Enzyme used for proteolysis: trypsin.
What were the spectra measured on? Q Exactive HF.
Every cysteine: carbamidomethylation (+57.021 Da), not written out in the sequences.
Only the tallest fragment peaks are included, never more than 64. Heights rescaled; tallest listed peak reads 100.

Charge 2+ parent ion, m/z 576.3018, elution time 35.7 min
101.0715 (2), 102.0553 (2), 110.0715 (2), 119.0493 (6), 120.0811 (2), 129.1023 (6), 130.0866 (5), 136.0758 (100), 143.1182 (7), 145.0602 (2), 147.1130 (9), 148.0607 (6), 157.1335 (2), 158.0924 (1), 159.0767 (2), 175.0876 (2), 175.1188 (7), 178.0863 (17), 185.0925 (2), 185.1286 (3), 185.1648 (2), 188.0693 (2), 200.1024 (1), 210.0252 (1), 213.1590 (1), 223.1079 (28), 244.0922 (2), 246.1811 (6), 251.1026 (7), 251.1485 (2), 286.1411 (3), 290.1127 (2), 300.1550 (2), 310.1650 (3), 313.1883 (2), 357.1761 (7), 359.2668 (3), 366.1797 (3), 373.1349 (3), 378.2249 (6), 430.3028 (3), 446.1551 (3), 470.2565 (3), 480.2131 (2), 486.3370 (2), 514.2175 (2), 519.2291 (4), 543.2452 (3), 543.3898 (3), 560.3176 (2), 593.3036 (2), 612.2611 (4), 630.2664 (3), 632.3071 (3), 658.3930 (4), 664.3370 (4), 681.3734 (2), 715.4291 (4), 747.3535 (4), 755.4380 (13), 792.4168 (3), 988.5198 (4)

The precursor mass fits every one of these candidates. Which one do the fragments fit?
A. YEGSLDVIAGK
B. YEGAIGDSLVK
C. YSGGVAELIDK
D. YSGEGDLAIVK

D (YSGEGDLAIVK).

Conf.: almost certain, 99%
Marked peaks: 147.1130 is y1, 246.1811 is y2, 359.2668 is y3, 430.3028 is y4, 543.3898 is y5, 715.4291 is y7, 988.5198 is y10, 251.1026 is b2, 129.1023 is y1-H2O, 130.0866 is y1-NH3, 290.1127 is b3-H2O, 223.1079 is a2, 145.0602 is int(SG), 157.1335 is int(LA-CO), 185.1286 is int(LA), 185.1648 is int(IV-CO), 213.1590 is int(IV), 244.0922 is int(GEG), 286.1411 is int(GDL), 300.1550 is int(DLA), 357.1761 is int(GDLA), 102.0553 is Imm-E, 136.0758 is Imm-Y